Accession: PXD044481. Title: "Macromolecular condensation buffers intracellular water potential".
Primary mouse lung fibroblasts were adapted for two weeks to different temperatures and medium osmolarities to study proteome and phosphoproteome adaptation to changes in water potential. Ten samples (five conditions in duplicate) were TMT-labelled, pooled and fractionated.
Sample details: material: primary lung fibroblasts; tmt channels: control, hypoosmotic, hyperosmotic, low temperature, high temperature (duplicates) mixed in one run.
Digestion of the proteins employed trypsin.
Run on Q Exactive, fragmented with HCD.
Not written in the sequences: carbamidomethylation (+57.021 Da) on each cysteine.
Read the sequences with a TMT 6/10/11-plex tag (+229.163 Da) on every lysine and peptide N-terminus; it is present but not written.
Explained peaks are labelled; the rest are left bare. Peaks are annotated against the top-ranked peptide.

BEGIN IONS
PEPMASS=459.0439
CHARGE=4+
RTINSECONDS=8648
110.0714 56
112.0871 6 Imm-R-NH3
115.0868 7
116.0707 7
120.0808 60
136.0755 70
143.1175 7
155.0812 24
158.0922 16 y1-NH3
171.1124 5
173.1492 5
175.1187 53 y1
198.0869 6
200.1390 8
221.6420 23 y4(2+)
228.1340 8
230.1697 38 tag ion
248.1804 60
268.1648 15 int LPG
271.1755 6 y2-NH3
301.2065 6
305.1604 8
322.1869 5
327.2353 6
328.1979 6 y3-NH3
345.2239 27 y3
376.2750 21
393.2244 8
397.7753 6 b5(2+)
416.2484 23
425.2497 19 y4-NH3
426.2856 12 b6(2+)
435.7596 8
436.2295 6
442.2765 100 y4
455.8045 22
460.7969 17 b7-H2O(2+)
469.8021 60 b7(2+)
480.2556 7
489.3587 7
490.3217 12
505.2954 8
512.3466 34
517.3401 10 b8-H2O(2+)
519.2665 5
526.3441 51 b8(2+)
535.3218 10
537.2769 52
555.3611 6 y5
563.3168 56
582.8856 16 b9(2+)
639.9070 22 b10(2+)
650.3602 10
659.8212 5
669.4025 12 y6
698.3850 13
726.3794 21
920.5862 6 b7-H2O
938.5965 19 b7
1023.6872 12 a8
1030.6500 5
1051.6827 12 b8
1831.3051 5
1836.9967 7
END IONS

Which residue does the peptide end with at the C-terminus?
That is arginine (R).

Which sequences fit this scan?
RVPVLGSLLNLPGIR (0.99)

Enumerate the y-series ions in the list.
y1, y3, y4, y5 and y6.

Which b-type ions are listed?
b5, b6, b7, b8, b9 and b10.

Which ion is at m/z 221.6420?
The peak at m/z 221.6420 belongs to y4(2+), i.e. the last 4 residues (PGIR), charge 2+.